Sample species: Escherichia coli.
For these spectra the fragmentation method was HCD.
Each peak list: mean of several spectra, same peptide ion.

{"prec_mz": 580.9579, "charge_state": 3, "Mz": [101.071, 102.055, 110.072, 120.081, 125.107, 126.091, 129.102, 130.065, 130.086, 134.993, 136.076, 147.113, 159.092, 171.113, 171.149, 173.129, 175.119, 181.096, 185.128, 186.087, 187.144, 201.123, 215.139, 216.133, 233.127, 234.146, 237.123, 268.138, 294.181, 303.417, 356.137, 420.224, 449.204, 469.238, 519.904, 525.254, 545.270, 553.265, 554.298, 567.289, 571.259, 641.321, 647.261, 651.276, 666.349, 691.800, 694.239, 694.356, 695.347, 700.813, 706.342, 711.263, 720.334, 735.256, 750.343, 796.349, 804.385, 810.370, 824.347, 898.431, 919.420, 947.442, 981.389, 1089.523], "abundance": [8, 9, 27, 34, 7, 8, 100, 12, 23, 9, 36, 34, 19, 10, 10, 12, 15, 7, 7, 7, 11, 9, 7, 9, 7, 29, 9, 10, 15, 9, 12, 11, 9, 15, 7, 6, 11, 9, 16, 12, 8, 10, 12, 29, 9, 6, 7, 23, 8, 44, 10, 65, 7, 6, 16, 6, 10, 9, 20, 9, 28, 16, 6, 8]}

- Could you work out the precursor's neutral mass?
  1739.852 Da, found by subtracting 1.00728 from the m/z and multiplying the difference by 3.

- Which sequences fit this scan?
  Q(-17.03)RPSEIKDYSPYFK
Confidence: firm
Next best: none close

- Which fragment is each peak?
  - Imm-E, 102.055
- Imm-F, 120.081
- y1-H2O, 129.102
- y1-NH3, 130.086
- Imm-Y, 136.076
- y1, 147.113
- b2, 268.138
- y2, 294.181
- b8(2+), 469.238
- y4, 554.298
- y5, 641.321
- a6, 666.349
- b6, 694.356
- b6 isotope, 695.347
- y6, 804.385
- y7, 919.420

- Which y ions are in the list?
  y1, y2, y4, y5, y6 and y7.

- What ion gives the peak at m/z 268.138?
  m/z 268.138 is assigned as b2, that is, the first 2 residues (QR), charge 1+.

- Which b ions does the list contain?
  b2, b6 and b8.